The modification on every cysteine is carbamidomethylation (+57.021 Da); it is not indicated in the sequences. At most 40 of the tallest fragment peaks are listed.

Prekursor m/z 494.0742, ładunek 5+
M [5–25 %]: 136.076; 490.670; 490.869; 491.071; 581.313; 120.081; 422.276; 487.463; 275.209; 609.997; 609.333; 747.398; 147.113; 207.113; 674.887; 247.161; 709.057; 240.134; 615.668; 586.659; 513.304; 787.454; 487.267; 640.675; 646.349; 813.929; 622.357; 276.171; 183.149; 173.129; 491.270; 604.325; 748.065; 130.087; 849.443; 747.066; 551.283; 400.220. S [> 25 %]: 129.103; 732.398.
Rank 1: KVDGIQKAYDELRLQSEAFKK
Conf.: 99%
Other possibilities: none
Modifications: none
Calculated mass: 2465.3278 Da
Precursor mass error: +2.8 ppm
Matched intensity: 73%
Backbone bonds with an ion: 14 of 20
From protein: Coiled-coil domain-containing protein 89 (CCDC89, Q8N998)
Protein positions: 333-353
Taxon: Homo sapiens
Order not shown by the fragments: K1-V2, D3-G4, E11-Q15
Peak labels:
129.103: y1-18
732.398: y12^2
136.076: immonium Y
490.670: parent-17^5
490.869: parent-17^5 iso1
491.071: parent-17^5 iso2
120.081: immonium F
422.276: y3
275.209: y2
609.333: y15^3
747.398: y19^3 iso1
147.113: y1
674.887: y11^2
247.161: y4^2
615.668: b16^3
586.659: b15^3
513.304: b5
813.929: y13^2
622.357: y5
276.171: internal FK
491.270: parent-17^5 iso3
130.087: y1-17
849.443: y14^2
747.066: y19^3
551.283: b10-17^2
400.220: b4

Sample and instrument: The sample derives from Homo sapiens. Proteins were subjected to digestion with trypsin. Method used for fragmentation: HCD.